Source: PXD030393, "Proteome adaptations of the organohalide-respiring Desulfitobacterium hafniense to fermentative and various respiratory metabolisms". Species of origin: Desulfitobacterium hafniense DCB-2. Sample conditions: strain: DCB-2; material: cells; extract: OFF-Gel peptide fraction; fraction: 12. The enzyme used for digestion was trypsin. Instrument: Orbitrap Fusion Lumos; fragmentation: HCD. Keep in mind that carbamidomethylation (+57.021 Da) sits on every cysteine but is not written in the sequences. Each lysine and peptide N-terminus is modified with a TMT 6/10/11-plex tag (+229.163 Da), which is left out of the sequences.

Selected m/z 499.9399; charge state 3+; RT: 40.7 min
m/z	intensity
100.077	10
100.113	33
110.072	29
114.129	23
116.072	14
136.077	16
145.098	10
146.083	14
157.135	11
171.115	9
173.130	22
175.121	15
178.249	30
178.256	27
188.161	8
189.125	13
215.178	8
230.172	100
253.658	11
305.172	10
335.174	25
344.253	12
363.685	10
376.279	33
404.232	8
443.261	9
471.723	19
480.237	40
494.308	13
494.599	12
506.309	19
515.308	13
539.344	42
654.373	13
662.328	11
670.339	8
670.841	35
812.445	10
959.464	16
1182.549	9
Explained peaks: none
Candidates, best first: not identified
Neutral mass: 1496.798 Da